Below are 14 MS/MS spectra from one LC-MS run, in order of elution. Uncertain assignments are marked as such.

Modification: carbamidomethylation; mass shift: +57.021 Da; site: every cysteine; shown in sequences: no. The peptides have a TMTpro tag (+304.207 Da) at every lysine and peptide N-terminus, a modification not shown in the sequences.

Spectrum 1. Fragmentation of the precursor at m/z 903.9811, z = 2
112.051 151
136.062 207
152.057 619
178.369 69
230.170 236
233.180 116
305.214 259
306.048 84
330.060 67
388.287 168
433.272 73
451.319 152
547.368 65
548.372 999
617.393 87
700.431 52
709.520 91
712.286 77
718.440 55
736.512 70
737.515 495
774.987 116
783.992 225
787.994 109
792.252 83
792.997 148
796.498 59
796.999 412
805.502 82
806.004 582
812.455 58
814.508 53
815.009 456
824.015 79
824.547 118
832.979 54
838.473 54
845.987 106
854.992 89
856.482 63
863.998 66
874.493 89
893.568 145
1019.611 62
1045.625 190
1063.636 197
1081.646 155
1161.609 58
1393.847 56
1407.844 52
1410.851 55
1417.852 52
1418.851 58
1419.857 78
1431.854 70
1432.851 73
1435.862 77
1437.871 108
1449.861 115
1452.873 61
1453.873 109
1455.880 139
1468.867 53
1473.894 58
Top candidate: KSS(+79.97)TS(+79.97)PK - probable
Assigned peaks: y2 at 548.372 | b1 at 737.515 | cleaved tag at 305.214 | y1 at 451.319 | b3-H3PO4 at 893.568 | b2 at 824.547 | a1 at 709.520 | prec-H3PO4^2 at 854.992 | y3-H3PO4 at 617.393 | b5-H3PO4 at 1161.609 | y4-H3PO4 at 718.440

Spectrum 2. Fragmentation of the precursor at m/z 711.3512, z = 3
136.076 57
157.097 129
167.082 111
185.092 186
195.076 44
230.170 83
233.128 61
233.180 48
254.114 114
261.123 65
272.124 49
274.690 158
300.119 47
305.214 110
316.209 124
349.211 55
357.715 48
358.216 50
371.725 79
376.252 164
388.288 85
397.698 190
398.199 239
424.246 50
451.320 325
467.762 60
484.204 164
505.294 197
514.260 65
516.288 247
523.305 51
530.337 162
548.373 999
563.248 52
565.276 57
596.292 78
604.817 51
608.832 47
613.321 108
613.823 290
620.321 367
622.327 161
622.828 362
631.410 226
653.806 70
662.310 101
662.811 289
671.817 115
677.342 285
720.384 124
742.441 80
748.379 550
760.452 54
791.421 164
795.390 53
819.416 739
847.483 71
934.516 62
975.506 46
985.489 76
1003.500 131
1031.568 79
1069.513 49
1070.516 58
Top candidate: AEDGAAPSPSSET(+79.97)PK - confident
Assigned peaks: y2 at 548.373 | b6 at 819.416 | b5 at 748.379 | b3 at 620.321 | y1 at 451.320 | b4 at 677.342 | y7-H3PO4^2 at 516.288 | y3-H3PO4 at 631.410 | b2 at 505.294 | internal PS at 185.092 | a6 at 791.421 | b1 at 376.252 | y2^2 at 274.690 | b8 at 1003.500 | internal PS-CO at 157.097 | y3-H3PO4^2 at 316.209 | a5 at 720.384 | internal SPS-H2O at 254.114 | internal PS-H2O at 167.082 | cleaved tag at 305.214 | y7-H3PO4 at 1031.568 | b8-H2O at 985.489 | y5-H3PO4 at 847.483 | y6-H3PO4 at 934.516 | y6-H3PO4^2 at 467.762 | y7^2 at 565.276 | y4-H3PO4 at 760.452 | y5-H3PO4^2 at 424.246 | internal SPS at 272.124 | a8 at 975.506

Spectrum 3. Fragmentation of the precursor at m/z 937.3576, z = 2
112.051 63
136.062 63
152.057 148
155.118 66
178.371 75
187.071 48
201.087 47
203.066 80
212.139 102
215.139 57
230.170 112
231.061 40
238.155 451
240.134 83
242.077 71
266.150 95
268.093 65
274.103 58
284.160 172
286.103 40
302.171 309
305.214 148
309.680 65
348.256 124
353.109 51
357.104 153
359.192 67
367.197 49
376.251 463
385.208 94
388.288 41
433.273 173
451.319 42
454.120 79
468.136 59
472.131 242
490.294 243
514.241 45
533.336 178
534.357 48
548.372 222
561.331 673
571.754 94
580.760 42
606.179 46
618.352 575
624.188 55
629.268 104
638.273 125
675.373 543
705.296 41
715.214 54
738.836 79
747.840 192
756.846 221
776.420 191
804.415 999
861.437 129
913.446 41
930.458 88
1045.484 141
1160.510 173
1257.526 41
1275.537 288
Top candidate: AGGAGGEGS(+79.97)DDDTS(+79.97)LT - likely; alternatively AGGAGGEGS(+79.97)DDDTSLT(+79.97) - unlikely; alternatively AGGAGGEGS(+79.97)DDDT(+79.97)SLT - unlikely
Assigned peaks for the first candidate: b7 at 804.415 | b4 at 561.331 | b5 at 618.352 | b6 at 675.373 | b1 at 376.251 | y3-H3PO4 at 302.171 | b12-H3PO4 at 1275.537 | b3 at 490.294 | a7 at 776.420 | a4 at 533.336 | b2 at 433.273 | b11-H3PO4 at 1160.510 | cleaved tag at 305.214 | b10-H3PO4 at 1045.484 | b8 at 861.437 | a1 at 348.256 | b9-H3PO4 at 930.458 | internal DD-CO at 203.066 | y2-H2O at 215.139 | internal GE at 187.071 | internal DD at 231.061

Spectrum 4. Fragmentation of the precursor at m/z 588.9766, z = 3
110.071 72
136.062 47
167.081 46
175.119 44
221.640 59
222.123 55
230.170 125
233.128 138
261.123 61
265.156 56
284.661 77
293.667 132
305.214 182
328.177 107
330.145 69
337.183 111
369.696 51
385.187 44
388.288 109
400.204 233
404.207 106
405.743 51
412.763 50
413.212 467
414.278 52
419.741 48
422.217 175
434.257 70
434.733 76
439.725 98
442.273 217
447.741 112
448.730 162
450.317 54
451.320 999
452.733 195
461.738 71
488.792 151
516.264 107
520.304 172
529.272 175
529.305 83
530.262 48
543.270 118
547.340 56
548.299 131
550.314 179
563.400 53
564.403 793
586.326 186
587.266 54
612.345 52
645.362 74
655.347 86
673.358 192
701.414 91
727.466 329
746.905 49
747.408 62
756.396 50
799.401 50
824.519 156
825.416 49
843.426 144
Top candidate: HSGSTS(+79.97)PYLK - probable; alternatively HSGST(+79.97)SPYLK - unlikely
Assigned peaks for the first candidate: y1 at 451.320 | y2 at 564.403 | y3 at 727.466 | b1 at 442.273 | b4 at 673.358 | b3 at 586.326 | cleaved tag at 305.214 | b6-H3PO4^2 at 422.217 | y4 at 824.519 | b6-H3PO4 at 843.426 | internal PY-CO at 233.128 | b3^2 at 293.667 | b4^2 at 337.183 | b4-H2O^2 at 328.177 | b4-H2O at 655.347 | b2 at 529.305 | b3-H2O^2 at 284.661 | a4 at 645.362 | imm H at 110.071 | internal PY at 261.123 | b1^2 at 221.640 | b2^2 at 265.156 | a1 at 414.278 | b5-H2O at 756.396 | y4^2 at 412.763

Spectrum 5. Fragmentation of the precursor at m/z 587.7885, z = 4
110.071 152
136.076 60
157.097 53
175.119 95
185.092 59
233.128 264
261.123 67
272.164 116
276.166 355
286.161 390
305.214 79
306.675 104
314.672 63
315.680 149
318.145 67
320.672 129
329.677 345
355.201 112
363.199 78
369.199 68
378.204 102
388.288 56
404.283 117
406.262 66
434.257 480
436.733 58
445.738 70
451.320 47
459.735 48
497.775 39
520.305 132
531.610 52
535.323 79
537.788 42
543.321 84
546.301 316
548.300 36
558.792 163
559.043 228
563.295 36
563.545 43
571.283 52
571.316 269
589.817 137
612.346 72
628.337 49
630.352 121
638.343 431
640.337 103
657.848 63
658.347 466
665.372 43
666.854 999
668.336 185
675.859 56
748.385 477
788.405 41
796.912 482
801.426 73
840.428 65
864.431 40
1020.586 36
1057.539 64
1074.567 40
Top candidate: EHSPYGPSPLGRPPS(+79.97)ETR - probable
Assigned peaks: y13-H3PO4^2 at 666.854 | y15-H3PO4^2 at 796.912 | b1 at 434.257 | y14-H3PO4^2 at 748.385 | b3 at 658.347 | y12-H3PO4^2 at 638.343 | b2^2 at 286.161 | y2 at 276.166 | b3^2 at 329.677 | y10-H3PO4^2 at 546.301 | b2 at 571.316 | internal PY-CO at 233.128 | y6-H3PO4 at 668.336 | imm H at 110.071 | y11-H3PO4^2 at 589.817 | b3-H2O^2 at 320.672 | a3 at 630.352 | b3-H2O at 640.337 | b4^2 at 378.204 | y1 at 175.119 | a2 at 543.321 | cleaved tag at 305.214 | b4-H2O^2 at 369.199 | internal PY at 261.123 | internal PYG at 318.145 | a1 at 406.262 | y16-H3PO4^2 at 840.428 | imm Y at 136.076 | internal SP at 185.092 | internal SP-CO at 157.097 | y5-H3PO4 at 571.283 | b5^2 at 459.735 | prec-H3PO4^4 isotope at 563.545 | y9-H3PO4^2 at 497.775 | prec-H3PO4^4 at 563.295

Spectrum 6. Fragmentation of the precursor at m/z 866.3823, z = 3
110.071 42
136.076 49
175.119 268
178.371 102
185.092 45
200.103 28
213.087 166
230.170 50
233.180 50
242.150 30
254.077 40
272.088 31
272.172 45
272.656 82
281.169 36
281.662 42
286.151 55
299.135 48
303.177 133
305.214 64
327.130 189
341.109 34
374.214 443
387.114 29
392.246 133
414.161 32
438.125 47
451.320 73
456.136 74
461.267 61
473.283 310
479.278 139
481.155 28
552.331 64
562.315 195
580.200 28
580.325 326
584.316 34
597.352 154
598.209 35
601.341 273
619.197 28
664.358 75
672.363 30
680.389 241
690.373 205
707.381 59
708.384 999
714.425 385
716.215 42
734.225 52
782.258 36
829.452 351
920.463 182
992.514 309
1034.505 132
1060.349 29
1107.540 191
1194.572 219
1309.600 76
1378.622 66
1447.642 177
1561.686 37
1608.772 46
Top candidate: SSTQPDNSS(+79.97)DSDYDLQVAQR - probable; alternatively SSTQPDNS(+79.97)SDSDYDLQVAQR - unlikely
Assigned peaks for the first candidate: b4 at 708.384 | y3 at 374.214 | y6 at 714.425 | y7 at 829.452 | b3 at 580.325 | y4 at 473.283 | y8 at 992.514 | y5 at 601.341 | y1 at 175.119 | a4 at 680.389 | y10 at 1194.572 | b4-H2O at 690.373 | b3-H2O at 562.315 | y9 at 1107.540 | internal PDN at 327.130 | b6 at 920.463 | internal PD at 213.087 | b2 at 479.278 | y2 at 303.177 | b1 at 392.246 | b7 at 1034.505 | y11 at 1309.600 | y12-H3PO4 at 1378.622 | cleaved tag at 305.214 | a3 at 552.331 | b2-H2O at 461.267 | y2-NH3 at 286.151 | imm Y at 136.076 | internal PD-CO at 185.092 | y5-NH3 at 584.316 | internal PDNS at 414.161 | internal LQ at 242.150 | internal DSDY at 481.155 | internal AQ at 200.103

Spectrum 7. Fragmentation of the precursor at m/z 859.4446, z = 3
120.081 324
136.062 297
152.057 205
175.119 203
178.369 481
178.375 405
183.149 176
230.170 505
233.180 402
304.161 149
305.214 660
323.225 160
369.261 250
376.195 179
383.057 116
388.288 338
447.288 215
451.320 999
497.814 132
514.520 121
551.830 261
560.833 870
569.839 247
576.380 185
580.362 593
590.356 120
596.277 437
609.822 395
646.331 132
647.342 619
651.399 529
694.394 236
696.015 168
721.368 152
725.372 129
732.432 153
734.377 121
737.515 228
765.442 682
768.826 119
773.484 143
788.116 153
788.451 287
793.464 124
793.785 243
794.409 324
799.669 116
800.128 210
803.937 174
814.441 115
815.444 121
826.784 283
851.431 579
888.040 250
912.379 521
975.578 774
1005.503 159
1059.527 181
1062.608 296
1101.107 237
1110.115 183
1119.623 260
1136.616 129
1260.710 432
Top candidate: KSS(+79.97)TGS(+79.97)PTSPINAEK - likely; alternatively KS(+79.97)STGS(+79.97)PTSPINAEK - unlikely
Assigned peaks for the first candidate: y1 at 451.320 | y6 at 975.578 | y4 at 765.442 | cleaved tag at 305.214 | y2 at 580.362 | y3 at 651.399 | y9 at 1260.710 | b6-H3PO4^2 at 609.822 | y7 at 1062.608 | prec-H3PO4^3 at 826.784 | b1^2 at 369.261 | b1 at 737.515 | b3-H3PO4^2 at 447.288 | b4-H3PO4^2 at 497.814

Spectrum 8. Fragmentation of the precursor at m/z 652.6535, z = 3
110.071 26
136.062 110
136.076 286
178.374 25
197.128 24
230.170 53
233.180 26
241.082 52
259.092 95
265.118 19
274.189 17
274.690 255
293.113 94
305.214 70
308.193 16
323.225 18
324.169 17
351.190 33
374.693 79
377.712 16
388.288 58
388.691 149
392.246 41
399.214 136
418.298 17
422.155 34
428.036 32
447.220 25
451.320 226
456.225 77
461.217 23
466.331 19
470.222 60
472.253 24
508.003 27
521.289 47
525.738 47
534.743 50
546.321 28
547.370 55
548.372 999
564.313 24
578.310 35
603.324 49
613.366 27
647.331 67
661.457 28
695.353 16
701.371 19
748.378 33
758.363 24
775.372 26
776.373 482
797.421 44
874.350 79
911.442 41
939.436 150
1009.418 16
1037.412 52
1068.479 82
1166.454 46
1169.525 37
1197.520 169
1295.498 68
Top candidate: SEGS(+79.97)EYEEIPK - likely; alternatively SEGS(+79.97)EYEELPK - unlikely
Assigned peaks for the first candidate: y2 at 548.372 | b5-H3PO4 at 776.373 | imm Y at 136.076 | y2^2 at 274.690 | y1 at 451.320 | b8-H3PO4 at 1197.520 | b6-H3PO4 at 939.436 | internal EE at 259.092 | internal EY at 293.113 | b7-H3PO4 at 1068.479 | b5 at 874.350 | cleaved tag at 305.214 | b8 at 1295.498 | b4-H3PO4 at 647.331 | internal EE-H2O at 241.082 | b6 at 1037.412 | b2 at 521.289 | b7 at 1166.454 | b1 at 392.246 | b3 at 578.310 | internal EYE at 422.155 | y3 at 661.457 | internal EY-CO at 265.118 | a6 at 1009.418

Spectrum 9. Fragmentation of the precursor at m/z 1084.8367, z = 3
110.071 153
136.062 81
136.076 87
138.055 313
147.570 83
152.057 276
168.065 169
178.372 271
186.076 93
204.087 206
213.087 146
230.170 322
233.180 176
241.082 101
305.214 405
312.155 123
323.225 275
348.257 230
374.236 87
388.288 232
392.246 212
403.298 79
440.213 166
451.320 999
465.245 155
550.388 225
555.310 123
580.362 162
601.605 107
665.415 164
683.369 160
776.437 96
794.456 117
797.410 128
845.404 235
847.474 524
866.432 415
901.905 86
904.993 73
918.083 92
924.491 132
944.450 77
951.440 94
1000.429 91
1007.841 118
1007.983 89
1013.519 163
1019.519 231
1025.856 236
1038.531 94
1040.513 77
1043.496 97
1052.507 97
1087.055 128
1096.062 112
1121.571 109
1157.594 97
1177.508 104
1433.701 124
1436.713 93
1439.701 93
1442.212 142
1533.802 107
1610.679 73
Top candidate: SYQNS(+79.97)PSS(+79.97)EDGIRPLPEYSTEK - possible; alternatively SYQNS(+79.97)PS(+79.97)SEDGIRPLPEYSTEK - possible
Assigned peaks for the first candidate: y1 at 451.320 | y12^2 at 847.474 | b5-H3PO4 at 866.432 | cleaved tag at 305.214 | b1 at 392.246 | y2 at 580.362 | b3 at 683.369 | b4 at 797.410 | b2 at 555.310 | y17-H3PO4^2 at 1096.062 | y7 at 1157.594 | imm Y at 136.076 | y13^2 at 904.993

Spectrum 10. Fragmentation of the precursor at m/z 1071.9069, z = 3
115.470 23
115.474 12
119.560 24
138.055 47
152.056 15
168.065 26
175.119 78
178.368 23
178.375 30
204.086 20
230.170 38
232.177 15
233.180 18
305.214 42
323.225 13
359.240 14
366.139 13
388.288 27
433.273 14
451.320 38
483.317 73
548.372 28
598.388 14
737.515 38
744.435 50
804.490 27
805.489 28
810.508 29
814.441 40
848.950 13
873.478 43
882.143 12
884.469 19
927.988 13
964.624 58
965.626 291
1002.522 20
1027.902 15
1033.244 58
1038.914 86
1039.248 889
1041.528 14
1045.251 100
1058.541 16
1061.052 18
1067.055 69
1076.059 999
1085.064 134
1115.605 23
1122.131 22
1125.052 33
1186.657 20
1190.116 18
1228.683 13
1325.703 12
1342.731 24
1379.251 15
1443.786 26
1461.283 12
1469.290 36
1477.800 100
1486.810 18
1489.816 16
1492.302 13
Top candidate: KLDPAQSAS(+79.97)RENLLEEQGSIALR - probable
Assigned peaks: y20-H3PO4^2 at 1076.059 | prec-H3PO4^3 at 1039.248 | b3 at 965.626 | y1 at 175.119 | b3^2 at 483.317 | y7 at 744.435 | y8 at 873.478 | cleaved tag at 305.214 | y14^2 at 814.441 | b1 at 737.515 | y20^2 at 1125.052 | y12 at 1342.731 | y10 at 1115.605 | b15-H3PO4^2 at 1122.131 | y9 at 1002.522 | b16-H3PO4^2 at 1186.657 | y16-H3PO4^2 at 884.469 | y22-H3PO4^2 at 1190.116 | b20-H3PO4^2 at 1379.251 | y3 at 359.240 | y11 at 1228.683 | b11-NH3^2 at 927.988 | y15-H3PO4^2 at 848.950 | y12-NH3 at 1325.703

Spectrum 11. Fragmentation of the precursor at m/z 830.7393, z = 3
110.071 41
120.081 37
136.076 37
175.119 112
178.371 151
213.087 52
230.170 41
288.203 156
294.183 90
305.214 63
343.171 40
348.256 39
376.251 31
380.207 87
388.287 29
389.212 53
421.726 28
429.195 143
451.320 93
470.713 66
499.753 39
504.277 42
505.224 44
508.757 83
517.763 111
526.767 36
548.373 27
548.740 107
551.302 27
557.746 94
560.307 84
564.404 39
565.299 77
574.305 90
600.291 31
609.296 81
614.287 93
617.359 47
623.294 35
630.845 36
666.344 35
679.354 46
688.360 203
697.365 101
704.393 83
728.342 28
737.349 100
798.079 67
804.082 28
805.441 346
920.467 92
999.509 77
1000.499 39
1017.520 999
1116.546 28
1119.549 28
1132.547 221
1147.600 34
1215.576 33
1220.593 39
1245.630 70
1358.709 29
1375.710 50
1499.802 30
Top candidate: RGS(+79.97)GDTSSLIDPDTSLSELR - confident
Assigned peaks: y9 at 1017.520 | y7 at 805.441 | y10 at 1132.547 | b11-H3PO4^2 at 688.360 | y2 at 288.203 | b5^2 at 429.195 | y1 at 175.119 | b8-H3PO4^2 at 517.763 | b11^2 at 737.349 | b8-H2O^2 at 557.746 | b9-H2O^2 at 614.287 | y8 at 920.467 | b3-H3PO4^2 at 294.183 | b9-H3PO4^2 at 574.305 | b5-H3PO4^2 at 380.207 | y6 at 704.393 | y9-H2O at 999.509 | y11 at 1245.630 | prec-H3PO4^3 at 798.079 | b6-H2O^2 at 470.713 | cleaved tag at 305.214 | internal DP at 213.087 | b11-H3PO4 at 1375.710 | y5 at 617.359 | y4 at 504.277 | b3^2 at 343.171 | y9-NH3 at 1000.499 | b10-H3PO4^2 at 630.845 | b9^2 at 623.294 | b9-H3PO4 at 1147.600 | y12 at 1358.709 | b11-H2O^2 at 728.342

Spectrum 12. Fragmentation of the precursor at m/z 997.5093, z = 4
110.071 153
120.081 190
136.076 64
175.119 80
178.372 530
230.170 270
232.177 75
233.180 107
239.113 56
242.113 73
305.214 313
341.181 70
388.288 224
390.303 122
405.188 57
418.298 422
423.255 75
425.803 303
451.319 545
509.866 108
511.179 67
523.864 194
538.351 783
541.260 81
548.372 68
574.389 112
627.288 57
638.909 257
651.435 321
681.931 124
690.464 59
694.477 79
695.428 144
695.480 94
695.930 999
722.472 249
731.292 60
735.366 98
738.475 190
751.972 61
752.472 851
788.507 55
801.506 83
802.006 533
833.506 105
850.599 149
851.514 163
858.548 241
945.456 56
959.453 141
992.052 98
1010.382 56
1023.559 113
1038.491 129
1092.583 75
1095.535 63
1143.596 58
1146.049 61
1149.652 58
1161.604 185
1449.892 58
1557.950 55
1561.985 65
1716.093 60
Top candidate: IKPVTENLVLPSHTGFCQS(+79.97)S(+79.97)GDEALSK - possible; alternatively IKPVTENLVLPS(+79.97)HTGFCQSS(+79.97)GDEALSK - unlikely; alternatively IKPVTENLVLPSHT(+79.97)GFCQSS(+79.97)GDEALSK - unlikely; alternatively IKPVTENLVLPS(+79.97)HTGFCQS(+79.97)SGDEALSK - unlikely
Assigned peaks for the first candidate: b7^2 at 695.930 | b8^2 at 752.472 | y2 at 538.351 | y1 at 451.319 | b9^2 at 802.006 | b1 at 418.298 | y3 at 651.435 | cleaved tag at 305.214 | b2^2 at 425.803 | b6^2 at 638.909 | y4 at 722.472 | b10^2 at 858.548 | b4^2 at 523.864 | imm F at 120.081 | y5 at 851.514 | imm H at 110.071 | b2 at 850.599 | a1 at 390.303 | y7 at 1023.559 | b5^2 at 574.389 | y5-H2O at 833.506 | internal PVTEN at 541.260 | y8-H3PO4 at 1092.583 | b10 at 1716.093 | internal PSHTGF at 627.288 | internal HT at 239.113

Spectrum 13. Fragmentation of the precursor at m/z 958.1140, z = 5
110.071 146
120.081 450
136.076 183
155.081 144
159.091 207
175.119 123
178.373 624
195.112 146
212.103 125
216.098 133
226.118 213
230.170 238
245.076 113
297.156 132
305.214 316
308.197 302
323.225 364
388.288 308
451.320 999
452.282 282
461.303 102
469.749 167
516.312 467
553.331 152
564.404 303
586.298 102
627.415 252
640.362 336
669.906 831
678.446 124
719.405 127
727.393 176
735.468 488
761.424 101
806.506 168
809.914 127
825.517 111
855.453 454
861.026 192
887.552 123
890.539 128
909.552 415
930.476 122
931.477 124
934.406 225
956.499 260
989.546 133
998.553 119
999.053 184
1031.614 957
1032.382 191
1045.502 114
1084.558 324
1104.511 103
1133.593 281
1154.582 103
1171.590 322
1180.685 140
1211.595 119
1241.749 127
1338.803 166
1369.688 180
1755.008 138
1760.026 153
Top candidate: FTSSQTQSPTPPKPPS(+79.97)PSFELGLSNFPPLPGAAGNLK - likely; alternatively FTSSQTQSPTPPKPPSPS(+79.97)FELGLSNFPPLPGAAGNLK - unlikely; alternatively FTSSQTQSPTPPKPPSPSFELGLS(+79.97)NFPPLPGAAGNLK - unlikely
Assigned peaks for the first candidate: y1 at 451.320 | y8 at 1031.614 | y11^2 at 669.906 | y4 at 735.468 | y8^2 at 516.312 | b5 at 855.453 | imm F at 120.081 | b3 at 640.362 | b7 at 1084.558 | b8 at 1171.590 | cleaved tag at 305.214 | y2 at 564.404 | internal PPL at 308.197 | b1 at 452.282 | b6 at 956.499 | internal PPK at 627.415 | internal PGA at 226.118 | b13^2 isotope at 999.053 | b10 at 1369.688 | b4 at 727.393 | y5 at 806.506 | y11 at 1338.803 | b2 at 553.331 | internal PP at 195.112 | internal PG at 155.081 | b13-H2O^2 at 989.546 | internal SQ at 216.098 | internal PGAA at 297.156 | y10 at 1241.749 | y3 at 678.446 | b13^2 at 998.553 | internal PTPPK at 825.517

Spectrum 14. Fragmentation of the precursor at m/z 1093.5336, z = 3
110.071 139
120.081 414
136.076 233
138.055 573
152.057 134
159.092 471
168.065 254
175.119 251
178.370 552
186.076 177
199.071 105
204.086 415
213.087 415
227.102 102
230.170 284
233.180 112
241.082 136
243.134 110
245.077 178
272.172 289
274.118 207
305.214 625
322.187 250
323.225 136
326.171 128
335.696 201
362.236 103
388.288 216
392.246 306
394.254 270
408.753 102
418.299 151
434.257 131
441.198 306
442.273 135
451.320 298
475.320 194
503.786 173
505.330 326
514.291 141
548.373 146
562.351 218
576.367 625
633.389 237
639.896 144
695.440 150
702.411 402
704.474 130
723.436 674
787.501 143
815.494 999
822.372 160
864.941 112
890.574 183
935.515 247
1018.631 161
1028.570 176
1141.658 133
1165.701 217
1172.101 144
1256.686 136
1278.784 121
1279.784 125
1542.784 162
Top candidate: SLAFPDLS(+79.97)EGS(+79.97)STEDLFQSVKPR - unlikely; alternatively SLAFPDLS(+79.97)EGSS(+79.97)TEDLFQSVKPR - unlikely; alternatively SLAFPDLS(+79.97)EGSST(+79.97)EDLFQSVKPR - unlikely; alternatively SLAFPDLSEGS(+79.97)S(+79.97)TEDLFQSVKPR - unlikely
Assigned peaks for the first candidate: b4 at 723.436 | cleaved tag at 305.214 | b3 at 576.367 | imm F at 120.081 | b2 at 505.330 | b1 at 392.246 | y2 at 272.172 | y1 at 175.119 | b6 at 935.515 | y7 at 1165.701 | y5 at 890.574 | y6 at 1018.631 | a4 at 695.440 | a3 at 548.373 | y8^2 at 639.896 | y3 at 704.474 | internal PDL at 326.171 | y8 isotope at 1279.784 | y8 at 1278.784

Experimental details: The sample comes from Mus musculus. Sample details: material: pancreas tissue; extract: phosphopeptide enrichment (Fe-NTA). Proteolysis was carried out with trypsin. These are HCD spectra acquired on Orbitrap Fusion Lumos.